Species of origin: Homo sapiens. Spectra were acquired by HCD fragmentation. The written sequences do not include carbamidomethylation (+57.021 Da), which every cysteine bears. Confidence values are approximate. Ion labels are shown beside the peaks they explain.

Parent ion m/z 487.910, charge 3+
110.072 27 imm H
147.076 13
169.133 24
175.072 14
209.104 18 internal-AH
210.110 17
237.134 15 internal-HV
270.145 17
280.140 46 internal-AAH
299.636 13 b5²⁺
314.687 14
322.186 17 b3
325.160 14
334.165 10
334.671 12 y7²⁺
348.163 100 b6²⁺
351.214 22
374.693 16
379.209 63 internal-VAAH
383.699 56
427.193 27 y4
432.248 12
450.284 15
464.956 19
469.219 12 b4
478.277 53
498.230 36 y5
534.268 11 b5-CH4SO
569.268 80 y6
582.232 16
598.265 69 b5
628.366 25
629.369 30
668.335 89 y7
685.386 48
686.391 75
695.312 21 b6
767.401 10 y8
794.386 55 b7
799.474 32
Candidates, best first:
* LAHM[Oxidation]EPVVAAHVGD [confident]
Bonds covered: 8 of 13; Taxon: Homo sapiens; Precursor neutral mass: 1460.708 Da; Residues the ladder does not order: L1-H3, H11-D14